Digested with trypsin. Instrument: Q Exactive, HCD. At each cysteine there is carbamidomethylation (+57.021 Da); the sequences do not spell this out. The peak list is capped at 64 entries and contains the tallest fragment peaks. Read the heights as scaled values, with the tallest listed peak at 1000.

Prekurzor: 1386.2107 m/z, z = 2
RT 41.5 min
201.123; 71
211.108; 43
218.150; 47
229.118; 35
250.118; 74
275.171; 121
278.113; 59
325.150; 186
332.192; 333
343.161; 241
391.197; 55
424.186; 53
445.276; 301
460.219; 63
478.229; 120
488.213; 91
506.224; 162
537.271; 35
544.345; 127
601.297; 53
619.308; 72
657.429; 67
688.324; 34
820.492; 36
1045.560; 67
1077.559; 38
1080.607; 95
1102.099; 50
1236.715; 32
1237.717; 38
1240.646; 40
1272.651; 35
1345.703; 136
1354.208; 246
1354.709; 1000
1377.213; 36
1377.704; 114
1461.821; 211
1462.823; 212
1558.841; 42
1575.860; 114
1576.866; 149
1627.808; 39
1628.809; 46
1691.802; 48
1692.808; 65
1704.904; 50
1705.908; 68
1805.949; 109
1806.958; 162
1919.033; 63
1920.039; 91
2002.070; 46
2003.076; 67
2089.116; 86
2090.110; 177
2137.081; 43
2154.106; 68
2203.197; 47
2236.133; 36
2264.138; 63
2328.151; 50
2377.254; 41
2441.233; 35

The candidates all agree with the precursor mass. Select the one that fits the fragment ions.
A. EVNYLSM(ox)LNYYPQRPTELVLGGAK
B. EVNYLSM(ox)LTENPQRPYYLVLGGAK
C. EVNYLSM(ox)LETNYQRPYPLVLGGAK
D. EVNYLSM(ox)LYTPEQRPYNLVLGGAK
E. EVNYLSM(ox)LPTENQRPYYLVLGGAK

The peptide is EVNYLSM(ox)LTENPQRPYYLVLGGAK (B). A count of matched b and y ions gives 12 for A, 19 for B, 14 for C, 12 for D and 16 for E.

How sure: 0.99
Annotated peaks: 201.123 is a2, 211.108 is b2-18, 218.150 is y2, 229.118 is b2, 250.118 is int. NY-28, 275.171 is y3, 278.113 is int. NY, 325.150 is b3-18, 332.192 is y4, 343.161 is b3, 391.197 is int. NYL, 424.186 is int. PYY, 445.276 is y5, 478.229 is a4, 488.213 is b4-18, 506.224 is b4, 537.271 is int. PYYL, 544.345 is y6, 601.297 is b5-18, 619.308 is b5, 657.429 is y7, 688.324 is b6-18, 820.492 is y8, 1080.607 is y10, 1236.715 is y11, 1237.717 is y11 M+1, 1354.208 is precursor-64^2, 1377.704 is precursor-17^2, 1461.821 is y13, 1462.823 is y13 M+1, 1558.841 is y14-17, 1575.860 is y14, 1576.866 is y14 M+1, 1627.808 is b14-64, 1628.809 is b14-64 M+1, 1691.802 is b14, 1692.808 is b14 M+1, 1704.904 is y15, 1705.908 is y15 M+1, 1805.949 is y16, 1806.958 is y16 M+1, 1919.033 is y17, 1920.039 is y17 M+1, 2002.070 is y18-64, 2003.076 is y18-64 M+1, 2089.116 is y19-64, 2090.110 is y19-64 M+1